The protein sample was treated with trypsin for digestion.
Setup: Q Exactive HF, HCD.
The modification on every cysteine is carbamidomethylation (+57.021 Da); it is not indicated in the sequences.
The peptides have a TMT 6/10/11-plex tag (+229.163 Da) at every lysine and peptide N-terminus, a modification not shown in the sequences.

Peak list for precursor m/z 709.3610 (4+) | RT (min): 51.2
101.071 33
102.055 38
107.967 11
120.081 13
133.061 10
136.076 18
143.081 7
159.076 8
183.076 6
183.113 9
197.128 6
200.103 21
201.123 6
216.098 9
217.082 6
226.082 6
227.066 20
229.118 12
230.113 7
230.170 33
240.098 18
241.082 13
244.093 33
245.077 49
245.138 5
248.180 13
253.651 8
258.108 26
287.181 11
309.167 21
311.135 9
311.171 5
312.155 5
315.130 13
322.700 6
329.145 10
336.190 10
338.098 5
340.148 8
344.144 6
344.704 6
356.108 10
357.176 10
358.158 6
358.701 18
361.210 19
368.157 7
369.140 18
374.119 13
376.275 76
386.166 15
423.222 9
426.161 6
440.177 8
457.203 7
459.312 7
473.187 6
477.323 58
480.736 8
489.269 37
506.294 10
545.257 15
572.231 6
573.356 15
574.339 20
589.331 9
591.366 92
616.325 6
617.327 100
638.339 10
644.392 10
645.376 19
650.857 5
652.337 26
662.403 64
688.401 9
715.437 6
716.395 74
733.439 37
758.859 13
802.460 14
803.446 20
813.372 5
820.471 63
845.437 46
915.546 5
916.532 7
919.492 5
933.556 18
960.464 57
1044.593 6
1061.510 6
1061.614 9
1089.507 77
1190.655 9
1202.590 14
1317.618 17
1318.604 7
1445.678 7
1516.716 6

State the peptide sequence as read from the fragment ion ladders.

Converting the precursor at m/z 709.3610 (4+) to neutral mass gives 2833.415 Da.

Starting from water plus a proton (19.018), the y series reads from the C-terminus:
y1 376.275: +357.257 = K(+229.16)
y2 477.323: +101.048 = T
y3 591.366: +114.043 = N
y4 662.403: +71.037 = A
y5 733.439: +71.036 = A
y6 820.471: +87.032 = S
y7 933.556: +113.085 = L/I
y8 1061.614: +128.058 = Q
y9 1190.655: +129.041 = E
From: last y ion; to: whole peptide (MH+); difference: 1643.77 = a stretch of undetermined residues

Start at 1.007 (a proton) and follow the b series from the N-terminus:
b1 361.210: +360.203 = M with the terminal +229.16
b2 489.269: +128.059 = Q
b3 617.327: +128.058 = Q
b4 716.395: +99.068 = V
b5 845.437: +129.042 = E
b6 960.464: +115.027 = maybe D
b7 1089.507: +129.043 = E
b8 1202.590: +113.083 = L/I
b9 1317.618: +115.028 = D
b10 1445.678: +128.060 = Q
b11 1516.716: +71.038 = A

b 1516.716 plus y 1190.655 differs from the neutral mass plus two protons by 128.06 = Q

Together the steps give MQQVE[gap 115.027]ELDQAQEQLSAANTK, with each open stretch written as its mass. I and L are not distinguished.

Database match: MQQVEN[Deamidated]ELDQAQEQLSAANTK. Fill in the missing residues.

Gap 115.027 -> N[Deamidated] (115.027)
Total: 2833.417 Da calculated, 2833.415 Da from the precursor.

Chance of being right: 0.99
Ions assigned: 376.275 y1, 477.323 y2, 591.366 y3, 662.403 y4, 733.439 y5, 820.471 y6, 933.556 y7, 1061.614 y8, 1190.655 y9, 361.210 b1, 489.269 b2, 617.327 b3, 716.395 b4, 845.437 b5, 960.464 b6, 1089.507 b7, 1202.590 b8, 1317.618 b9, 1445.678 b10, 1516.716 b11, 459.312 y2-H2O, 573.356 y3-H2O, 574.339 y3-NH3, 287.181 y3-H2O 2+, 644.392 y4-H2O, 645.376 y4-NH3, 322.700 y4-H2O 2+, 802.460 y6-H2O, 803.446 y6-NH3, 915.546 y7-H2O, 916.532 y7-NH3, 1044.593 y8-NH3, 650.857 y10-H2O 2+, 589.331 a3, 688.401 a4, 1061.510 a7, 143.081 internal AA, 159.076 internal SA, 183.113 internal LS-H2O, 200.103 internal QA, 201.123 internal LS, 216.098 internal NT, 217.082 internal EN[Deamidated]-CO, 227.066 internal EN[Deamidated]-H2O, 229.118 internal VE, 230.113 internal SAA, 240.098 internal QE-H2O, 244.093 internal DQ, 245.077 internal EN[Deamidated], 258.108 internal QE, 311.135 internal AQE-H2O, 315.130 internal DQA, 329.145 internal AQE, 340.148 internal N[Deamidated]EL-H2O, 344.144 internal VEN[Deamidated], 356.108 internal EN[Deamidated]E-H2O, 357.176 internal QVE, 358.158 internal N[Deamidated]EL, 368.157 internal QEQ-H2O, 374.119 internal EN[Deamidated]E, 386.166 internal QEQ, 457.203 internal QAQE, 473.187 internal VEN[Deamidated]E, 101.071 imm. Q, 102.055 imm. E, 230.170 whole tag